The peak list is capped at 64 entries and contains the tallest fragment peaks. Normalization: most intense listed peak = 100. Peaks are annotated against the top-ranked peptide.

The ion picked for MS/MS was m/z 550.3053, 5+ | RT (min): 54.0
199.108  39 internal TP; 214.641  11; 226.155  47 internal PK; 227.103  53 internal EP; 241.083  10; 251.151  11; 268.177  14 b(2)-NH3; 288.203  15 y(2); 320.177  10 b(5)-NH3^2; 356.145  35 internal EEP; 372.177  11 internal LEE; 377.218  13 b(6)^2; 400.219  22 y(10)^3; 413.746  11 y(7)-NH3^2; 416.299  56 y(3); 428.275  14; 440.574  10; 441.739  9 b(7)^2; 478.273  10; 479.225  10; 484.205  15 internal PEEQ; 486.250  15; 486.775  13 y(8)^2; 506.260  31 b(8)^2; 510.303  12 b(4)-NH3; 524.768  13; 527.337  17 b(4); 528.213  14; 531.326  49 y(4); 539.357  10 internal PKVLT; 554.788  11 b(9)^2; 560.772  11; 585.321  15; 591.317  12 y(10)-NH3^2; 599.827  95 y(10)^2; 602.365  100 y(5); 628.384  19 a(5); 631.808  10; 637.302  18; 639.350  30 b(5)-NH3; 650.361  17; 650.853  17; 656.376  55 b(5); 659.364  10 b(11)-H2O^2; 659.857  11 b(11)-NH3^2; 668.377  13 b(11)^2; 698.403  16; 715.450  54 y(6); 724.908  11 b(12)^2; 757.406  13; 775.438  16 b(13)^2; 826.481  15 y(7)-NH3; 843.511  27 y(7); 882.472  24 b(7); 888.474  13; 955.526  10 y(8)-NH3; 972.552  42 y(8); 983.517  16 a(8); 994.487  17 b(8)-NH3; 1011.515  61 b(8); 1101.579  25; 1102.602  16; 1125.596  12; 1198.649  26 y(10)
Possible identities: {"KRLEEPEEPKVLTPEEQLADKLR": "secure, 99%"}
Modifications: none
Elemental formula: C120H203N33O40
Calculated monoisotopic mass: 2746.4865 Da
Error: +1.3 ppm
Matched intensity: 79%
From protein: Eukaryotic translation initiation factor 3 subunit J (EIF3J, O75822)
Residues: 97-119
Neutral mass: 2746.490 Da

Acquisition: The sample originates from Homo sapiens. The study compares the global phosphoproteomes of two patient-matched colon cancer cell lines, SW480 (primary tumour) and SW620 (lymph node metastasis), to find constitutive signalling changes linked to metastasis. Three replicate samples (A, B, C) were fractionated and enriched for phosphopeptides by IMAC or TiO2, with non-enriched peptide runs also acquired. Sample conditions: material: cultured colon cancer cells; method: Q Exactive LC-MS/MS. Proteolytic enzyme: trypsin. Note that fragmentation was by HCD.